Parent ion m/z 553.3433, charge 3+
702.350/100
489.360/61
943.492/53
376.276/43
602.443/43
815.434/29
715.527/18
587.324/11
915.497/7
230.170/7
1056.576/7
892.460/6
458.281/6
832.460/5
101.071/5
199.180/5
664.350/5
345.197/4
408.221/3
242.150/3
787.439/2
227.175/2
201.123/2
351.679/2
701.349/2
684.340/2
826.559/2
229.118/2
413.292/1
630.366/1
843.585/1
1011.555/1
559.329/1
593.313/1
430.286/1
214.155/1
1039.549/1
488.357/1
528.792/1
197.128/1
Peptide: [TMT6plex]-DLEDLQILIK[TMT6plex] (prob. 99%)
Elemental formula: C70[13C]8H134N14[15N]2O22
Calculated mass: 1657.0068 Da
Error: +0.8 ppm
Share of listed intensity explained: 93%
From protein: Aconitate hydratase, mitochondrial (ACO2, A0ABI8ADN6)
Taxon: Felis catus
Precursor neutral mass: 1657.008 Da
Stretches of unproven order: none
Assigned peaks:
y1+	376.276
y2+	489.360
y3+	602.443
y4+	715.527
y5+	843.585
b1+	345.197
b2+	458.281
b3+	587.324
b4+	702.350
b5+	815.434
b6+	943.492
b7+	1056.576
y5-NH3+	826.559
b4-H2O+	684.340
b7-NH3+	1039.549
a2+	430.286
a3+	559.329
a5+	787.439
a6+	915.497
int. IL-CO	199.180
int. DL-CO	201.123
int. LQ-CO	214.155
int. IL	227.175
int. DL	229.118
int. LQ	242.150
imm. Q	101.071
tag ion	230.170

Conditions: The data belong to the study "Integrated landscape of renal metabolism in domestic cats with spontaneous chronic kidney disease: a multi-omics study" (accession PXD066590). Sample from Felis catus. The sample: material: kidney medulla. The protease used was trypsin. Analysis was carried out on Orbitrap Fusion Lumos.